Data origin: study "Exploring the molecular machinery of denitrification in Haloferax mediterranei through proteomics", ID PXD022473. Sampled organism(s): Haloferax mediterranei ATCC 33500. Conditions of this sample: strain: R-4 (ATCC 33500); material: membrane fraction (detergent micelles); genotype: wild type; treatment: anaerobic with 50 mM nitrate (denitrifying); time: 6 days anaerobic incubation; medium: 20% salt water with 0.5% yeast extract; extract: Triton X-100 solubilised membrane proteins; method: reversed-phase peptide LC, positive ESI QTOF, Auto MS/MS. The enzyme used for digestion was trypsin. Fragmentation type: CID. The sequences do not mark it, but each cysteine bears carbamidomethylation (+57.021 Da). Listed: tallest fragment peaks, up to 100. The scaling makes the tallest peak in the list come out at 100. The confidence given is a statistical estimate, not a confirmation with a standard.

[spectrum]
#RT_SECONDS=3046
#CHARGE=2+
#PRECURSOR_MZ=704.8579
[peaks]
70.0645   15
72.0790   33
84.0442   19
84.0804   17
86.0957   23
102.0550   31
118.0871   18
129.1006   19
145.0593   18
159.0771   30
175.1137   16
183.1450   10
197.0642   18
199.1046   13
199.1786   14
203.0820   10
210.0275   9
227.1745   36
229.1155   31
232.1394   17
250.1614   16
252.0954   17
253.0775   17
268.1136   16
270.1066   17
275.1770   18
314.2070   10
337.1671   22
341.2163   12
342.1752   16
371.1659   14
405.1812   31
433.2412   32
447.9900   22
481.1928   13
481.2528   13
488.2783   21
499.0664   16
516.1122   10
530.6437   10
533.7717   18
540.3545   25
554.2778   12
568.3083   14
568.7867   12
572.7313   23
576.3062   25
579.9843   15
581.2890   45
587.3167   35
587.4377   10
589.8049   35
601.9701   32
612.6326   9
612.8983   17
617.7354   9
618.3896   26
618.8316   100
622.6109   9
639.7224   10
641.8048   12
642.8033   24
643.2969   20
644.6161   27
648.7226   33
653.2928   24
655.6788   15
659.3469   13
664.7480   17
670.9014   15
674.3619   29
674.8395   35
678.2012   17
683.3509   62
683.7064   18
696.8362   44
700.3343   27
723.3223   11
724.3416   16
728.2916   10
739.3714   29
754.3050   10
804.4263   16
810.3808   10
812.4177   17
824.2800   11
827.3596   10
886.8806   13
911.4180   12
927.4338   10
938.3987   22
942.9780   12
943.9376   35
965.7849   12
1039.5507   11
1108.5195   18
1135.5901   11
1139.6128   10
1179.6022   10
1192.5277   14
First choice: no confident match
Precursor neutral mass: 1407.701 Da